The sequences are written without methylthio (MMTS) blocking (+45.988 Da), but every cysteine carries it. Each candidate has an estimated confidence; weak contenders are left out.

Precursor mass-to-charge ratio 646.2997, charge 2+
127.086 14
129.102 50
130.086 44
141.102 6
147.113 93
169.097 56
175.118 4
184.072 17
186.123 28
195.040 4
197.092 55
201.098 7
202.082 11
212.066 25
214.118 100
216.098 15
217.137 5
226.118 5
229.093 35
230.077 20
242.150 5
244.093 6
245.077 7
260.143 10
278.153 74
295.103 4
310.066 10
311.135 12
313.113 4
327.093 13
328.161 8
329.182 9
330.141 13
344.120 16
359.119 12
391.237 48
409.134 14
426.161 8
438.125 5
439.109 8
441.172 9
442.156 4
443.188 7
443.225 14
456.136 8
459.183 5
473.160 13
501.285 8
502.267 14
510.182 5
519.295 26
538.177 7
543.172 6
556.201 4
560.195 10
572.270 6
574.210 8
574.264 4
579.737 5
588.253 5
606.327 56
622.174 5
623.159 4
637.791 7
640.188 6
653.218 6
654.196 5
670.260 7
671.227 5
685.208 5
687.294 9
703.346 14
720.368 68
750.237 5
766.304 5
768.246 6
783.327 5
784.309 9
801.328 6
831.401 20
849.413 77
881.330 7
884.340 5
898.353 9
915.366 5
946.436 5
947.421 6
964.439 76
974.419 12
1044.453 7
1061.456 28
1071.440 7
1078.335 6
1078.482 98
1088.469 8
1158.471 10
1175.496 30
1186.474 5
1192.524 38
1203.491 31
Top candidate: VNNDENSQLMK
P(correct): 99%
Bond coverage: 10 of 10
Taxon: Marchantia polymorpha
Precursor neutral mass: 1290.585 Da
Order not shown by the fragments: none
Annotated peaks:
214.118,b2
1078.482,y9
147.113,y1
849.413,y7
964.439,y8
278.153,y2
720.368,y6
606.327,y5
197.092,b2-NH3
129.102,y1-H2O
391.237,y3
130.086,y1-NH3
1192.524,y10
229.093,internal-NN
1175.496,y10-NH3
1061.456,y9-NH3
186.123,a2
519.295,y4
831.401,y7-H2O
230.077,internal-ND
184.072,internal-NS-H2O
344.120,internal-NND
216.098,internal-SQ
502.267,y4-NH3
703.346,y6-NH3
443.225,internal-NSQL
330.141,internal-NSQ
473.160,internal-NNDE
359.119,internal-NDE
311.135,b3-NH3
202.082,internal-NS
260.143,y2-H2O
329.182,internal-SQL
501.285,y4-H2O
426.161,b4-NH3
328.161,b3
201.098,internal-NN-CO
245.077,internal-DE
443.188,b4
637.791,prec-NH3²⁺
947.421,y8-NH3
244.093,internal-EN
588.253,y10-NH3²⁺
242.150,internal-QL
884.340,b8-NH3
459.183,internal-ENSQ
946.436,y8-H2O

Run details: The biological source of the sample is Marchantia polymorpha. Protein cleavage by trypsin. MS instrument: Orbitrap Exploris 480 | fragmentation: HCD.